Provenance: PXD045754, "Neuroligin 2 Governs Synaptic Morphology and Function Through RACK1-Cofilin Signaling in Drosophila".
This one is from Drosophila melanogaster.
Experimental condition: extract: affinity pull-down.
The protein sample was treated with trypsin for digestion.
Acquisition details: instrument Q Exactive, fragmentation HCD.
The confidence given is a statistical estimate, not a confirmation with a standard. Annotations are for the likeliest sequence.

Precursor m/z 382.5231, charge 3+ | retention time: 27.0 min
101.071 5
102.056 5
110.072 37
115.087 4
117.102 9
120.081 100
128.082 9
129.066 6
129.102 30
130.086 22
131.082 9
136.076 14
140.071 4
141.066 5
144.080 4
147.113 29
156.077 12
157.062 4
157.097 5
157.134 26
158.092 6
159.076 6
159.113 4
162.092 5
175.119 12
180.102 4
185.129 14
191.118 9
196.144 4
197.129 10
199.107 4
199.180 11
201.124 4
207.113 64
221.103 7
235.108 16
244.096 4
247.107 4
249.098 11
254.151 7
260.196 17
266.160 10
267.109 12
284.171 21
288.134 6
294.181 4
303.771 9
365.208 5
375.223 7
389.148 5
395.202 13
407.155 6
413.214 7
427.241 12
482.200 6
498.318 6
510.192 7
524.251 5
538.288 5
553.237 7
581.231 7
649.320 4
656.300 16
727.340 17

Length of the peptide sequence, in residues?
It has 11 residues.

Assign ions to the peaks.
m/z 147.11: y1
m/z 284.17: y2
m/z 413.21: y3
m/z 207.11: y3^2
m/z 656.30: y6
m/z 727.34: y7
m/z 185.13: b2
m/z 129.10: y1-H2O
m/z 130.09: y1-NH3
m/z 266.16: y2-H2O
m/z 395.20: y3-H2O
m/z 254.15: b3-H2O
m/z 157.13: a2
m/z 101.07: internal AG-CO
m/z 129.07: internal AG
m/z 131.08: internal AS-CO
m/z 141.07: internal AS-H2O
m/z 159.08: internal AS
m/z 235.11: internal SF
m/z 249.10: internal EH-H2O
m/z 267.11: internal EH
m/z 102.06: imm E
m/z 110.07: imm H
m/z 120.08: imm F

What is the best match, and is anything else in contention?
1. LASFAGADEHK, confident, 99%

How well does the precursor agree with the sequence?
Against the calculated m/z of 382.5244, the error is -3.3 ppm.

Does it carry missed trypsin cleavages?
No site was missed.

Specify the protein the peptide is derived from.
Thioredoxin-1 (dhd, P47938), residues 86 to 96.

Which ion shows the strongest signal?
m/z 120.081 represents imm F, namely the immonium ion of phenylalanine.